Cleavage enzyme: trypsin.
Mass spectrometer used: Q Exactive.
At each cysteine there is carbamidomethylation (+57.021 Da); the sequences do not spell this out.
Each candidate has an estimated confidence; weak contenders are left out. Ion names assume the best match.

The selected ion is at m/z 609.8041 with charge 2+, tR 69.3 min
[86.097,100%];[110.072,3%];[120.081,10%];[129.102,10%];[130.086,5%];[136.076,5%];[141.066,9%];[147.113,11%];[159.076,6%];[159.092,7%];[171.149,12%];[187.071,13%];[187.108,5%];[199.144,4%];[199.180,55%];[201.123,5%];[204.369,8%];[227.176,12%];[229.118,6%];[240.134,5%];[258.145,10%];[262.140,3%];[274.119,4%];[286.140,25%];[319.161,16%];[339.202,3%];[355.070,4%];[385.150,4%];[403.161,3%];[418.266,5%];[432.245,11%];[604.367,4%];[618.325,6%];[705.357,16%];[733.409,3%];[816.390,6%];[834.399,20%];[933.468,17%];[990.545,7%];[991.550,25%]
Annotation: L/I immonium 86.097 | y1-H2O 129.102 | y1-NH3 130.086 | y1 147.113 | a2 159.076 | W immonium 159.092 | internal-VV-CO 171.149 | b2 187.071 | internal-VV 199.144 | internal-VE-CO 201.123 | internal-VE 229.118 | a3 258.145 | y2 262.140 | internal-SW 274.119 | b3 286.140 | y3 319.161 | internal-ESW-H2O 385.150 | internal-ESW 403.161 | y4 432.245 | y5 618.325 | y6 705.357 | y7-H2O 816.390 | y7 834.399 | y8 933.468
ID: ADVVESWIGDK, firm, 99%
Mods: none; Chemical formula: C54H83N13O19; Share of listed intensity explained: 66%; Bonds covered: 9 of 10; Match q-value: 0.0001; Neutral mass: 1217.594 Da; Stretches of unproven order: A1-D2